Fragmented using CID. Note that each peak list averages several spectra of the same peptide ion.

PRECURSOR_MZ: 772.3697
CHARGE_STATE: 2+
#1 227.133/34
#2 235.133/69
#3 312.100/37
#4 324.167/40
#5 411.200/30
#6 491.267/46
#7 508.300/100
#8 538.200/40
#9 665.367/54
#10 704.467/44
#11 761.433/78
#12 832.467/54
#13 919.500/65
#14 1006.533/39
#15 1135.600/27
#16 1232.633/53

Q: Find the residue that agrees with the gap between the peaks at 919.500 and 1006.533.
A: Observed 87.033, residue mass 87.032, matched to serine (S).

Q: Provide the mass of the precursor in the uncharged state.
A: It comes to 1542.725 Da, via (m/z − 1.00728) × 2.

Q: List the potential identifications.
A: C[+39.9949]APPESSAGPVPHVR [firm]

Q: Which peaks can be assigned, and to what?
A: y4 508.30, y7 761.43, y9 919.50, y8 832.47, y13(2+) 665.37, y12 1232.63, y4-NH3 491.27, b5 538.20, y10 1006.53, b3 312.10, y11 1135.60

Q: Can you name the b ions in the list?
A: b3 and b5.